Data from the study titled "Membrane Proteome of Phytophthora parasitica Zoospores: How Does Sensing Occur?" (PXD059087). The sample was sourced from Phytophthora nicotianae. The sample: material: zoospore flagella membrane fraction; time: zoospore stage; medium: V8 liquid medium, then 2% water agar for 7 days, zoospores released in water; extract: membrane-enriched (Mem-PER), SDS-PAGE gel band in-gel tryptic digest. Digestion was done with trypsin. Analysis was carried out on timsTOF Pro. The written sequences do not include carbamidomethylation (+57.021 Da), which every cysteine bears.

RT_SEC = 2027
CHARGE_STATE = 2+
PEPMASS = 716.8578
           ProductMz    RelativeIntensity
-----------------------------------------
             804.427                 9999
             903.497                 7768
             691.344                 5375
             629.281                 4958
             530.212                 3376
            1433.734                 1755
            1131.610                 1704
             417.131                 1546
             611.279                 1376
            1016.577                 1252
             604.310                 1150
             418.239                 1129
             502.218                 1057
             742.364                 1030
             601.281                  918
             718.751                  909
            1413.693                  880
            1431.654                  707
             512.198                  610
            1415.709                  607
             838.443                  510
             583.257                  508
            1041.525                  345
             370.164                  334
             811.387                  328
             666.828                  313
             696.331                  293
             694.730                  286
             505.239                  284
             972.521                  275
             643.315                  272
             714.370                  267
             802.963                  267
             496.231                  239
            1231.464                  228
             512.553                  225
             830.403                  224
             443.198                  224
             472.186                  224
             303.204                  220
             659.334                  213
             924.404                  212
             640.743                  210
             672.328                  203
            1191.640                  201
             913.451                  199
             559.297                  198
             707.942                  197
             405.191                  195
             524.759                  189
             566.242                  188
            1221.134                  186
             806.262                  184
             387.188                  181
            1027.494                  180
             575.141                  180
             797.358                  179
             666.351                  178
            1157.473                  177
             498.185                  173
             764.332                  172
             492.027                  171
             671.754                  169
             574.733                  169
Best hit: DGEDLVISWN(deam)GVK
Assignment confidence: 99%
Other contenders: nothing close
Mods: deamidation on N10; Chemical formula: C63H97N15O23; Theoretical neutral mass: 1431.6882 Da; Precursor error: +9.0 ppm; Explained intensity: 71%; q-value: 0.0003
Matched peaks: 303.204 y3; 417.131 b4; 502.218 a5; 512.198 b5-H2O; 530.212 b5; 601.281 a6; 604.310 y5; 629.281 b6; 659.334 y12^2+; 691.344 y6; 714.370 a7; 742.364 b7; 804.427 y7; 811.387 b8-H2O; 903.497 y8; 1016.577 y9; 1131.610 y10